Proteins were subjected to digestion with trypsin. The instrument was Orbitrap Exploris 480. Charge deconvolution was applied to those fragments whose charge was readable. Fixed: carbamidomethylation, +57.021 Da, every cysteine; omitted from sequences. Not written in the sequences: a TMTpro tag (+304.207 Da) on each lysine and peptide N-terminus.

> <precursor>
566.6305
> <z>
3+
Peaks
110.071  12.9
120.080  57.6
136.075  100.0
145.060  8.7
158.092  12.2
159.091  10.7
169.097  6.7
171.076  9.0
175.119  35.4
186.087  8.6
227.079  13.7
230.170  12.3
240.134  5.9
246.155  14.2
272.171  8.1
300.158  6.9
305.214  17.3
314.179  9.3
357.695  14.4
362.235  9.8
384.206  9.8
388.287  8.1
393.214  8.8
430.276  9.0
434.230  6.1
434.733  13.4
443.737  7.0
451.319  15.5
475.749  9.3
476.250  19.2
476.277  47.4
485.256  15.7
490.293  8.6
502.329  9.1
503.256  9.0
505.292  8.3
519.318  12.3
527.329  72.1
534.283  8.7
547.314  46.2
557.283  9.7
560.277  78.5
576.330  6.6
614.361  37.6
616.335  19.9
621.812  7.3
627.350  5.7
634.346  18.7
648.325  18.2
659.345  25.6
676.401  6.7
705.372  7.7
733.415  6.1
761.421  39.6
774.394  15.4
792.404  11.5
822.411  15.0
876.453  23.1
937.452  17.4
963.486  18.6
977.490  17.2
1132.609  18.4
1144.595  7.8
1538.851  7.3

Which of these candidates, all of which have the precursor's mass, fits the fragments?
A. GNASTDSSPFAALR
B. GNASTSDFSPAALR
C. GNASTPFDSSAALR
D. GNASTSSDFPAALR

Option B. The b and y ions that match come to 9 for A, 12 for B, 7 for C and 9 for D.

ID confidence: 99%
Peak assignments: 527.329 (y5) | 120.080 (imm F) | 476.277 (b2) | 547.314 (b3) | 761.421 (y7) | 614.361 (y6) | 175.119 (y1) | 876.453 (y8) | 616.335 (b4-H2O) | 634.346 (b4) | 963.486 (y9) | 937.452 (b7) | 305.214 (whole tag) | 519.318 (a3) | 158.092 (y1-NH3) | 362.235 (b1) | 430.276 (y4) | 186.087 (internal NA) | 169.097 (internal PA) | 240.134 (internal PAA)